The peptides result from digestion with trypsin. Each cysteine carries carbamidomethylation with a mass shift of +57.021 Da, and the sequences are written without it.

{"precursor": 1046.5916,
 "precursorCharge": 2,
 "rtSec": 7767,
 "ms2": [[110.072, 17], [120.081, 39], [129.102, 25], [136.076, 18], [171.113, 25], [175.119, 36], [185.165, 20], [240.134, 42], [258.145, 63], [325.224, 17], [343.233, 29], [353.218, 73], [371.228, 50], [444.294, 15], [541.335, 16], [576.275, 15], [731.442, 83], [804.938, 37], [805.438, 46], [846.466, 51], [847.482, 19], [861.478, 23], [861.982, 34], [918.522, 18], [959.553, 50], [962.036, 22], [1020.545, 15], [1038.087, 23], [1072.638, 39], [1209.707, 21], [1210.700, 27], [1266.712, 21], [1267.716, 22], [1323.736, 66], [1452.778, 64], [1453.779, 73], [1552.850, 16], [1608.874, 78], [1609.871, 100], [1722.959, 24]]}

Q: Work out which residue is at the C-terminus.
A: R, arginine.

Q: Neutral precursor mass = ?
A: Evaluating 2 × (m/z − 1.00728) gives 2091.169 Da.

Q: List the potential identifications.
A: VASLIGVEGGHLIDSSLGVLR (99%)

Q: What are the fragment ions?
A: 110.072 Imm-H, 171.113 b2, 175.119 y1, 240.134 b3-H2O, 258.145 b3, 343.233 a4, 353.218 b4-H2O, 371.228 b4, 444.294 y4, 541.335 b6, 731.442 y7, 804.938 y16(2+), 805.438 y16(2+) M+1, 846.466 y8, 861.478 y17(2+), 861.982 y17(2+) M+1, 959.553 y9, 1020.545 b11, 1038.087 precursor-NH3(2+), 1072.638 y10, 1209.707 y11, 1266.712 y12, 1267.716 y12 M+1, 1323.736 y13, 1452.778 y14, 1453.779 y14 M+1, 1608.874 y16, 1609.871 y16 M+1

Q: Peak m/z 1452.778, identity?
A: The m/z 1452.778 peak is y14, meaning the last 14 residues (EGGHLIDSSLGVLR), charge 1+.

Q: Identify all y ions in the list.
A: y1, y4, y7, y8, y9, y10, y11, y12, y13, y14, y16 and y17.

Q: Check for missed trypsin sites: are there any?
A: Missed cleavages: none.